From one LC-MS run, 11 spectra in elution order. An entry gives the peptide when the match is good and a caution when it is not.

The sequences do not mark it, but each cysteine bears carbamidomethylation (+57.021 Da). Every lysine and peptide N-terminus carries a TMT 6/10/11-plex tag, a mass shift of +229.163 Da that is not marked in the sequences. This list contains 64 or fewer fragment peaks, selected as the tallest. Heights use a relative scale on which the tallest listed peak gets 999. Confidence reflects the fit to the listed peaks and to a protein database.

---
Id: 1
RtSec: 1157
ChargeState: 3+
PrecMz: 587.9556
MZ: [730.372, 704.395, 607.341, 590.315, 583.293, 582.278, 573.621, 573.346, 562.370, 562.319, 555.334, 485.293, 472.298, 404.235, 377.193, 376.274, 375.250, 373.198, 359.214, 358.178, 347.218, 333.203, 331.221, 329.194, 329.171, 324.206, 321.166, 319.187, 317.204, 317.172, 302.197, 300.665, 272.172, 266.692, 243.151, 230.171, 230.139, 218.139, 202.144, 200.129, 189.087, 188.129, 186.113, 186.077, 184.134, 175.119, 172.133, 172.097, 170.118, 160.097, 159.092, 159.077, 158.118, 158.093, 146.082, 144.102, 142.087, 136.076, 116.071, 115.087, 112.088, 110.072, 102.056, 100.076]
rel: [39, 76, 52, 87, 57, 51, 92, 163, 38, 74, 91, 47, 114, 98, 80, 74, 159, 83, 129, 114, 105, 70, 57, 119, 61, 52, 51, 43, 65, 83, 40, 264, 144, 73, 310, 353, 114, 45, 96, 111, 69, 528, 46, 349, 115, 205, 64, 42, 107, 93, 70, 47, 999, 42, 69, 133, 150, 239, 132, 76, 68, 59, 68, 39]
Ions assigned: 230.17 is cleaved tag, 243.15 is y4++, 300.67 is y5++, 175.12 is y1, 272.17 is y2, 329.19 is y3, 358.18 is y6++, 404.24 is b2, 590.32 is b3, 562.32 is a3, 159.09 is imm. W, 112.09 is imm. R-NH3, 317.20 is b1, 583.29 is y5-NH3, 582.28 is parent-NH3+++, 485.29 is y4, 158.09 is y1-NH3
Proposed peptide: SSWRN[+0.9840]ADDDRGPR
Reliability: 0.85
Mass error: +3.2 ppm | Explained intensity: 28% | Stretches of unproven order: R4-D7

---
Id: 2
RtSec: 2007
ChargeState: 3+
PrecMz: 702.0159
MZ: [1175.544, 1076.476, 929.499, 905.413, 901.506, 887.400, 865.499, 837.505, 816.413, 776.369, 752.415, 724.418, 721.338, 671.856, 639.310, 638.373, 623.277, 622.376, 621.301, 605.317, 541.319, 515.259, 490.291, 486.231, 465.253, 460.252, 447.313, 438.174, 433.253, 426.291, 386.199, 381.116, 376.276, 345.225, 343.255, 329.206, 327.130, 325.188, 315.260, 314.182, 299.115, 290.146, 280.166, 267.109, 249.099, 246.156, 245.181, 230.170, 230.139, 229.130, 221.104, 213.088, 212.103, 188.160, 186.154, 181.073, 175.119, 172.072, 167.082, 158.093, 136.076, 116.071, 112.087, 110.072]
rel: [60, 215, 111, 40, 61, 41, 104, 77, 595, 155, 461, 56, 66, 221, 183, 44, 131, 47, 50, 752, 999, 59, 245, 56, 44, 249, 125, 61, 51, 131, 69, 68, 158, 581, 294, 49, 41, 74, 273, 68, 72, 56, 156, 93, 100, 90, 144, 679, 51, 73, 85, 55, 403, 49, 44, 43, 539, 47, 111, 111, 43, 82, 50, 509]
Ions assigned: nothing assigned
Proposed peptide: unknown

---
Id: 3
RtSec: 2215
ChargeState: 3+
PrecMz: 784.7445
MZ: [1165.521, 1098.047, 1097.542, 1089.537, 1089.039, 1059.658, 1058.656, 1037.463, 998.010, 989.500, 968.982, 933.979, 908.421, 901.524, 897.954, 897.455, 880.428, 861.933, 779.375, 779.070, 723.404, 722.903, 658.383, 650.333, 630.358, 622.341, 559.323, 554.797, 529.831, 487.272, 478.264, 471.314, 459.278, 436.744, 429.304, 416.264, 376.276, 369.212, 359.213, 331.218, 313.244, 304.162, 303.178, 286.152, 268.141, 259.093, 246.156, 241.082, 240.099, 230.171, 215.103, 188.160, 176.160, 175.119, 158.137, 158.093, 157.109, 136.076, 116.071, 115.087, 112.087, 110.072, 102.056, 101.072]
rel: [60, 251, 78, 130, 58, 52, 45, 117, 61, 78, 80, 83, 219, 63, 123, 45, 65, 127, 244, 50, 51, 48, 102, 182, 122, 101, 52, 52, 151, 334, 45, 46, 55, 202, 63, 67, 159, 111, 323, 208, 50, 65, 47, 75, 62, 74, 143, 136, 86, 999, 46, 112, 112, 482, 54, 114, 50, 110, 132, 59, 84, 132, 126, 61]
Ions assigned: 230.17 is cleaved tag, 175.12 is y1, 487.27 is b2, 359.21 is b1, 779.38 is b4, 908.42 is b5, 331.22 is a1, 650.33 is b3, 529.83 is y7++, 241.08 is int EE-H2O, 861.93 is b10++, 102.06 is imm. E, 630.36 is y5, 1037.46 is b6, 158.09 is y1-NH3, 136.08 is imm. Y, 658.38 is y9++, 622.34 is a3, 112.09 is imm. R-NH3, 968.98 is b12++, 286.15 is y2-NH3, 259.09 is int EE, 416.26 is y3, 880.43 is a5, 429.30 is int AK, 101.07 is imm. Q, 1165.52 is b7, 459.28 is a2, 559.32 is y4, 1059.66 is y7 M+1, 723.40 is y10++ M+1, 779.07 is parent-NH3+++, 157.11 is y1-H2O, 722.90 is y10++, 303.18 is y2, 215.10 is int AE[+14.0157], 897.46 is b11++, 1058.66 is y7
Proposed peptide: EQYEEEQEAKAE[+14.0157]LQR
Reliability: 0.90
Mass error: +4.5 ppm | Explained intensity: 68% | Stretches of unproven order: A9-K10

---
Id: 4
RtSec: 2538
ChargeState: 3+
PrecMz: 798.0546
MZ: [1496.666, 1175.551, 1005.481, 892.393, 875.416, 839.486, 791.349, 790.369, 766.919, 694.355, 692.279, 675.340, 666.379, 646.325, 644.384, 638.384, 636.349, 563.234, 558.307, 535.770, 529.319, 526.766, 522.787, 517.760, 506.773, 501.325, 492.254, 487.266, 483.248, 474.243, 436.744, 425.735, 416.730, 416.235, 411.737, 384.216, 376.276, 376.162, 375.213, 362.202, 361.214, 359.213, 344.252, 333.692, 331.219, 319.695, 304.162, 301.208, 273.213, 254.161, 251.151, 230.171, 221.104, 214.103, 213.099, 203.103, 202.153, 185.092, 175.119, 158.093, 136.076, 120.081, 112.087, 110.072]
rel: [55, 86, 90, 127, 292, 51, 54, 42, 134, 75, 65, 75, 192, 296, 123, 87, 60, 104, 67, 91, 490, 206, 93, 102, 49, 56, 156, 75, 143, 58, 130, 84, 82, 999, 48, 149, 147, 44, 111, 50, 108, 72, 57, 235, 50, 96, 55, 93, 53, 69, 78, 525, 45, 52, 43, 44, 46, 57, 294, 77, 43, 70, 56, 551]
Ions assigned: nothing assigned
Proposed peptide: unassigned

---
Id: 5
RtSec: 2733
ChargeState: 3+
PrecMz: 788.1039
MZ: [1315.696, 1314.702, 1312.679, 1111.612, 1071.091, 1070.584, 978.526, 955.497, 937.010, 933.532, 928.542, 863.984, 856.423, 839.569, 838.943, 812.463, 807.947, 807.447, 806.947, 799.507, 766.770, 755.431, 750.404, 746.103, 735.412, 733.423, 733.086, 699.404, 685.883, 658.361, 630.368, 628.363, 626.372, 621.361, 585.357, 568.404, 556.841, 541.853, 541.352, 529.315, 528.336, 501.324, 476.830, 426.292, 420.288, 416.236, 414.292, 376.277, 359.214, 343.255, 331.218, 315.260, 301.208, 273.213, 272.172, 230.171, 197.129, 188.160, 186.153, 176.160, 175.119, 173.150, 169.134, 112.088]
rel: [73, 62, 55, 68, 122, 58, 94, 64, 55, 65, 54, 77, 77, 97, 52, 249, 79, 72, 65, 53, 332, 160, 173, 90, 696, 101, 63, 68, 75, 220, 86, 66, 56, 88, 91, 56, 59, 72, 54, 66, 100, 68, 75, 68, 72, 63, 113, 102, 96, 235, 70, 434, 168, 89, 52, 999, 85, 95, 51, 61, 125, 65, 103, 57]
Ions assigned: 230.17 is cleaved tag, 315.26 is a1, 766.77 is parent-CH4SO+++, 343.26 is b1, 1315.70 is y11, 426.29 is b2-CH4SO, 112.09 is imm. R-NH3, 626.37 is b4-CH4SO, 937.01 is y14++, 928.54 is y8, 799.51 is y7, 838.94 is b10++
Proposed peptide: IM[+15.9949]AEKEEEELLRPVTT
Reliability: 0.60

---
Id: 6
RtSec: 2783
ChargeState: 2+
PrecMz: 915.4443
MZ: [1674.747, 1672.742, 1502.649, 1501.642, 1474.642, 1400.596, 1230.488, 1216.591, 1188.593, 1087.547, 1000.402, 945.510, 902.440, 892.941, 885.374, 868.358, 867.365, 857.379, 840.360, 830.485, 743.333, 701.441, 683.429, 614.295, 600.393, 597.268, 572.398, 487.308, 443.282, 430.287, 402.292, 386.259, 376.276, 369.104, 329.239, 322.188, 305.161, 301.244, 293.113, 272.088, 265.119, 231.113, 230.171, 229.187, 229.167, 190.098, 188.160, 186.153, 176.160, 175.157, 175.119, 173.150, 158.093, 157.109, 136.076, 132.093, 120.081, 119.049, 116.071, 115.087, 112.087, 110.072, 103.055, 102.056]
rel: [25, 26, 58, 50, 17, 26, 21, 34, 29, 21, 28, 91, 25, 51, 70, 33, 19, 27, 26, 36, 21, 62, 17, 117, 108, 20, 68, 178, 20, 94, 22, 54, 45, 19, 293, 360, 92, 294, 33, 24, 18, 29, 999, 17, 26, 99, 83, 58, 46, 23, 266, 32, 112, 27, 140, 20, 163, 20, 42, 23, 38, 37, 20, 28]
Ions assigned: 230.17 is cleaved tag, 322.19 is y2, 301.24 is a1, 329.24 is b1, 175.12 is y1, 487.31 is b3, 120.08 is imm. F, 136.08 is imm. Y, 158.09 is y1-NH3, 600.39 is b4, 430.29 is b2, 305.16 is y2-NH3, 572.40 is a4, 701.44 is b5, 1502.65 is y12 M+1, 1501.64 is y12, 112.09 is imm. R-NH3, 830.49 is b6, 102.06 is imm. E, 1000.40 is y7, 157.11 is y1-H2O, 1400.60 is y11, 402.29 is a2, 1230.49 is y9, 683.43 is b5-H2O
Proposed peptide: VTGLTEGCEYFFR with a sodium ion in place of a proton (+21.982 Da) (unlocalised)
Reliability: 0.90

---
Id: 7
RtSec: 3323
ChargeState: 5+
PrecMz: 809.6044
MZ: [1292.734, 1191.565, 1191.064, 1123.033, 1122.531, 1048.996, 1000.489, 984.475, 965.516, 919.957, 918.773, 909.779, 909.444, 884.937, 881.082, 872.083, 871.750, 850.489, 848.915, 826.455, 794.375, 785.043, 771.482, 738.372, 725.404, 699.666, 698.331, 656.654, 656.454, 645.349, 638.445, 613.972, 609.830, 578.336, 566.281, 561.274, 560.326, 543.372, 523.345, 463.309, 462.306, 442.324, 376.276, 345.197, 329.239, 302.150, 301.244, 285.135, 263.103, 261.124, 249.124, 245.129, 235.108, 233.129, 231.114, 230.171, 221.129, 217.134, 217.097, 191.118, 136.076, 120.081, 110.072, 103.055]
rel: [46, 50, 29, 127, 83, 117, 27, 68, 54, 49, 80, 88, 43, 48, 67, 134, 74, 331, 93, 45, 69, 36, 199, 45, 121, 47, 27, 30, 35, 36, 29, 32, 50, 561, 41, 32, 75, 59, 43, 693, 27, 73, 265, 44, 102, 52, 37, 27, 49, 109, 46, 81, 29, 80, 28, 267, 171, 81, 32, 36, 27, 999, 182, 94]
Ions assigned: 120.08 is imm. F, 463.31 is y2, 578.34 is y3, 230.17 is cleaved tag, 376.28 is y1, 110.07 is imm. H, 221.13 is int TF-CO, 1123.03 is b15++ M+1, 725.40 is y4, 1049.00 is b14++, 261.12 is int PY, 848.92 is b10++, 1122.53 is b15++, 217.13 is int PF-CO, 245.13 is int PF, 233.13 is int PY-CO, 918.77 is b19+++, 560.33 is y3-H2O, 794.38 is b16+++, 984.48 is b13++, 881.08 is b18+++, 609.83 is b6++, 1191.57 is b16++ M+1, 919.96 is b12++, 263.10 is int FD, 699.67 is b14+++, 249.12 is int TF, 826.46 is y5, 345.20 is b1, 566.28 is b10+++, 645.35 is b7++, 561.27 is b3, 656.65 is b13+++, 1191.06 is b16++, 235.11 is int AY, 231.11 is int TF-H2O, 698.33 is b4, 136.08 is imm. Y, 285.14 is int FH
Proposed peptide: DSEHYKAYEDAAEEFHPYIPFFATFDSK with an M+2 precursor
Reliability: 0.99
Explained intensity: 74% | Stretches of unproven order: S2-E3, Y5-K6, Y8-D10, P17-Y18, P20-A23

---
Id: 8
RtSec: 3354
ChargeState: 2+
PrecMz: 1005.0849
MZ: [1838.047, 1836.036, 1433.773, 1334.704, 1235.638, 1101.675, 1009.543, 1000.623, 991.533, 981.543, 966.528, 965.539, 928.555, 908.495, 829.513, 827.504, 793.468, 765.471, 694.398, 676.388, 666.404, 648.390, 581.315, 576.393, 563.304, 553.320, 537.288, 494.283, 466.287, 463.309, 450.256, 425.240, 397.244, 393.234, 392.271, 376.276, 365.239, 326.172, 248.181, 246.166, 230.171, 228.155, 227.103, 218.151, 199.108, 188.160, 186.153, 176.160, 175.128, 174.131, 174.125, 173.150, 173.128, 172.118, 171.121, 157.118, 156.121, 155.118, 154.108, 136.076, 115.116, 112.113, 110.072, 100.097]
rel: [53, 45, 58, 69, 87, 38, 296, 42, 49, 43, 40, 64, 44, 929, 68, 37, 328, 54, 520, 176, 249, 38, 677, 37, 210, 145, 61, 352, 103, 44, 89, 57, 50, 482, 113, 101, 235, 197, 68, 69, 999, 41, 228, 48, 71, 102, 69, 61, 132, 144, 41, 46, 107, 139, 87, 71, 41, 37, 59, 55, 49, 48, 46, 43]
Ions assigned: nothing assigned
Proposed peptide: not identified

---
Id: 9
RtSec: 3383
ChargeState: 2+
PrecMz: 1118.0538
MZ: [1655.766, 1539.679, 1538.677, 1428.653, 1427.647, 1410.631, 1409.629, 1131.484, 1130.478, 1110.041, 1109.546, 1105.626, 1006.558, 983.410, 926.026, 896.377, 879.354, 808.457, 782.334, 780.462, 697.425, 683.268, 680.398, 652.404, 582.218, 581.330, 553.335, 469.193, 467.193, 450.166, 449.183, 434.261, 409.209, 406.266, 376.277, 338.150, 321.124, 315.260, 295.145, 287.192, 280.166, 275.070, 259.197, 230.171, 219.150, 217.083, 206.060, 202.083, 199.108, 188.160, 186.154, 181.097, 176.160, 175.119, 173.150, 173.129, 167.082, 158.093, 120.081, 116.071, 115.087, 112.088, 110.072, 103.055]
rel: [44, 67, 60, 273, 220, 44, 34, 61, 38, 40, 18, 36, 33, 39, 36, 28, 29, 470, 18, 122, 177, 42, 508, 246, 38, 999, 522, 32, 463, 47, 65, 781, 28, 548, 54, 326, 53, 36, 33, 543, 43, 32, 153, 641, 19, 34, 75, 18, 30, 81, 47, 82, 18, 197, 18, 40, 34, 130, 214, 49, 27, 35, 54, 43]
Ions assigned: 581.33 is b3, 434.26 is b2, 230.17 is cleaved tag, 406.27 is a2, 287.19 is b1, 553.34 is a3, 680.40 is b4, 808.46 is b5, 467.19 is y3, 338.15 is y2, 1428.65 is y12 M+1, 652.40 is a4, 1427.65 is y12, 120.08 is imm. F, 175.12 is y1, 259.20 is a1, 158.09 is y1-NH3, 780.46 is a5, 181.10 is int PT-H2O, 1539.68 is y13-NH3 M+1, 449.18 is y3-H2O, 1538.68 is y13-NH3, 321.12 is y2-NH3, 450.17 is y3-NH3, 1410.63 is y12-NH3, 683.27 is y5, 1110.04 is parent-NH3++ M+1, 983.41 is y8, 582.22 is y4, 1130.48 is y9, 1105.63 is b8, 112.09 is imm. R-NH3, 217.08 is int TD, 1409.63 is y12-H2O, 1006.56 is b7, 295.15 is int FF, 199.11 is int PT, 879.35 is y7-NH3, 896.38 is y7, 782.33 is y6, 202.08 is int SN, 1109.55 is parent-NH3++
Proposed peptide: GFFVQPTVFSNVTDEM[+31.9898]R
Reliability: 0.90
Mass error: +2.2 ppm | Explained intensity: 89% | Stretches of unproven order: P6-T7

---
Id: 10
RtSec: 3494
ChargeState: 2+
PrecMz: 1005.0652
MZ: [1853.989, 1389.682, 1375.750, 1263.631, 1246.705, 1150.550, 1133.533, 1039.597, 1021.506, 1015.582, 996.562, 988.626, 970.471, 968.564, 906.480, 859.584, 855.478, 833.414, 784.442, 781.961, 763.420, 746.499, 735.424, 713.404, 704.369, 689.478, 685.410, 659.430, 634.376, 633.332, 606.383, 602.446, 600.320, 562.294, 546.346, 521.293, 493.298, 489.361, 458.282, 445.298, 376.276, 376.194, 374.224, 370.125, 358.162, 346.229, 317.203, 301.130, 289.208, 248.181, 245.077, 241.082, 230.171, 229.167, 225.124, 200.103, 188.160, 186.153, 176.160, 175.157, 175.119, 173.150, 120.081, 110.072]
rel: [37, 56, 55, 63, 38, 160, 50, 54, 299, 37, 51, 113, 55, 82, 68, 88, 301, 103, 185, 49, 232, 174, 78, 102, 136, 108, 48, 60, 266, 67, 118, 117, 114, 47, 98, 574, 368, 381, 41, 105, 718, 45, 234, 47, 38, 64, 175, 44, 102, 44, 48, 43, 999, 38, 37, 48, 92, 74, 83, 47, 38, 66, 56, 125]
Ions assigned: 230.17 is cleaved tag, 376.28 is y1, 521.29 is b3, 489.36 is y2, 493.30 is a3, 1021.51 is b7, 634.38 is b4, 374.22 is b2, 763.42 is b5, 317.20 is b1, 746.50 is y5, 1150.55 is b8, 606.38 is a4, 602.45 is y3, 988.63 is y7, 689.48 is y4, 289.21 is a1, 859.58 is y6, 735.42 is a5, 906.48 is b6, 346.23 is a2, 1263.63 is b9, 1389.68 is b11-H2O, 120.08 is imm. F, 1375.75 is y10, 996.56 is parent-NH3++, 245.08 is int DE, 358.16 is int DEL, 1246.71 is y9
Proposed peptide: SGFIEE[+14.0157]DELGSILK
Reliability: 0.90
Mass error: +1.2 ppm | Explained intensity: 69% | Stretches of unproven order: none

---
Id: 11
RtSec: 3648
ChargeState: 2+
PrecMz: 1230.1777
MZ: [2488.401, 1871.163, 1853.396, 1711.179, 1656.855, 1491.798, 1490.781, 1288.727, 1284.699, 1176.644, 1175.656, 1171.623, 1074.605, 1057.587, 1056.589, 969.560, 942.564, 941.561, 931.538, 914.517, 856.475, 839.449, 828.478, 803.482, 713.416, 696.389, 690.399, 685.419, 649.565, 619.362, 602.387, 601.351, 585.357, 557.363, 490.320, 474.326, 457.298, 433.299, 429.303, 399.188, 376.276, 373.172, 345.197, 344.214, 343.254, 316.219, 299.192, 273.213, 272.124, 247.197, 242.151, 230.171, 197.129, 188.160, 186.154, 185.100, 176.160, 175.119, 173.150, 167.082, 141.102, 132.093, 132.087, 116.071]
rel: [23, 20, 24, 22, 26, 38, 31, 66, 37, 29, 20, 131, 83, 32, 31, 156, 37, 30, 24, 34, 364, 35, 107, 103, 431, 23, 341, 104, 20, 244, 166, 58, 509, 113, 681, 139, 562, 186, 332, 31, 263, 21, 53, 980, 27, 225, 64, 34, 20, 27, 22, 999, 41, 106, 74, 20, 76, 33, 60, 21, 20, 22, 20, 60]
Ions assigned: 230.17 is cleaved tag, 344.21 is b1, 490.32 is y3, 457.30 is b2, 585.36 is b3, 713.42 is b4, 856.48 is b5, 690.40 is y5, 429.30 is a2, 376.28 is y1, 619.36 is y4, 316.22 is a1, 433.30 is y2, 969.56 is b6, 1171.62 is b8, 557.36 is a3, 828.48 is a5, 685.42 is a4, 803.48 is y6, 1074.61 is y8, 1288.73 is y10, 601.35 is y4-H2O, 1284.70 is b9, 839.45 is b5-NH3, 914.52 is y7-NH3, 1057.59 is y8-NH3, 1056.59 is b7, 1490.78 is y12, 941.56 is a6, 1656.86 is b12, 931.54 is y7, 696.39 is b4-NH3, 242.15 is int LQ, 373.17 is int TE[+14.0157]Q, 1175.66 is y9, 272.12 is int QE[+14.0157]
Proposed peptide: NLQQE[+14.0157]ISDLTE[+14.0157]QIAEGGK
Reliability: 0.90
Mass error: +3.6 ppm | Explained intensity: 85% | Stretches of unproven order: none

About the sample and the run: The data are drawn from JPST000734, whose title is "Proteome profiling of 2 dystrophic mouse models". Sample species: Mus musculus. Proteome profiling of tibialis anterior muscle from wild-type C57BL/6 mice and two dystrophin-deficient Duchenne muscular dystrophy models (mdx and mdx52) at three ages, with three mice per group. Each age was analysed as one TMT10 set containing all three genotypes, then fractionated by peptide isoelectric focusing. Sample details: strain: C57BL/6 background; material: tibialis anterior muscle; health: mixed: healthy and Duchenne muscular dystrophy models; time: 80 weeks of age; multiplexed genotypes: wild type, mdx, mdx52 (3 mice each); fraction: IEF fraction 41. Digestion protease: trypsin. Peptides were fragmented with HCD and the spectra were recorded on Q Exactive.